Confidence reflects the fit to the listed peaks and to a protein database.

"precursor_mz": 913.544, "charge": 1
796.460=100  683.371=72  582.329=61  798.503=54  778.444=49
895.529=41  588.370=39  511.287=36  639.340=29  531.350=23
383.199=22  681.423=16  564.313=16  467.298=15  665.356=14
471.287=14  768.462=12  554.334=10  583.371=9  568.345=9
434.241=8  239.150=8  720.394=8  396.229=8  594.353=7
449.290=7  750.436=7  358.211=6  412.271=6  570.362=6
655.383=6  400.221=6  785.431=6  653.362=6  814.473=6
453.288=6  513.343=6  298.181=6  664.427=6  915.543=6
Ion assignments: 531.350 y5; 588.370 y6; 798.503 y8; 383.199 b4; 511.287 b5; 582.329 b6; 683.371 b7; 796.460 b8; 513.343 y5-H2O; 570.362 y6-H2O; 564.313 b6-H2O; 665.356 b7-H2O; 778.444 b8-H2O; 298.181 a3; 554.334 a6; 655.383 a7; 768.462 a8; 895.529 precursor-H2O; 358.211 int. GKAT; 467.298 int. PIGKA; 568.345 int. PIGKAT
Potential peptides:
1. DPIGKATLV (prob. 99%)
Molecular formula: C41H72N10O13
Calculated mass: 912.5280 Da
Share of listed intensity explained: 78%
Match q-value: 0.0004
Organism: Homo sapiens
Order not fixed by the main ion series: P2-I3

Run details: Sample: Homo sapiens. The sample: material: pancreatic islets; clinical group: non-diabetic donor; treatment: none (untreated); extract: HLA class I-bound peptides (W6/32 immunoprecipitation). Protease treatment was omitted before the peptides were measured. Instrument = timsTOF SCP.